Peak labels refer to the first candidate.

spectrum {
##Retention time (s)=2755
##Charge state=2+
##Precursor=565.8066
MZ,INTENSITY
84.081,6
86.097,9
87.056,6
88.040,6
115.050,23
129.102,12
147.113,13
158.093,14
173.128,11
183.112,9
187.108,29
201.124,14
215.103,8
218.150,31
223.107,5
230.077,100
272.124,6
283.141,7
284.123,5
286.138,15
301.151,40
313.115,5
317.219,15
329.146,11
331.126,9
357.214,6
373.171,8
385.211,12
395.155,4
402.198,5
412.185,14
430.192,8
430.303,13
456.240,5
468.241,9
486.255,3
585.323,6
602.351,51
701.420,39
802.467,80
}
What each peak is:
m/z 147.113: y1
m/z 218.150: y2
m/z 317.219: y3
m/z 430.303: y4
m/z 602.351: y6
m/z 701.420: y7
m/z 802.467: y8
m/z 115.050: b2
m/z 230.077: b3
m/z 329.146: b4
m/z 430.192: b5
m/z 129.102: y1-H2O
m/z 201.124: y2-NH3
m/z 585.323: y6-NH3
m/z 412.185: b5-H2O
m/z 87.056: a2
m/z 301.151: a4
m/z 402.198: a5
m/z 187.108: internal-DV-CO
m/z 215.103: internal-DV
m/z 272.124: internal-GDV
m/z 286.138: internal-GDL
m/z 357.214: internal-VTVG
m/z 373.171: internal-GDVT
m/z 385.211: internal-VGDL
m/z 84.081: immonium K-NH3
m/z 86.097: immonium L/I
m/z 88.040: immonium D
Putative IDs: {"GGDVTVGDLVAK": 0.99}
Modifications: none
Molecular formula: C48H83N13O18
Precursor mass error: +0.7 ppm
Intensity explained: 87%
Cleavages seen: 9 of 11
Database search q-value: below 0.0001
Precursor neutral mass: 1129.599 Da

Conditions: This sample is of Microbacterium sp. origin. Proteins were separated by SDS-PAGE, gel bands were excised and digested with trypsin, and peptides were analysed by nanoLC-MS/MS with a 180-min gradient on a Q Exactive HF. Recorded for this sample: strain: HG3. Protease: trypsin. Mass spectrometer: Q Exactive HF.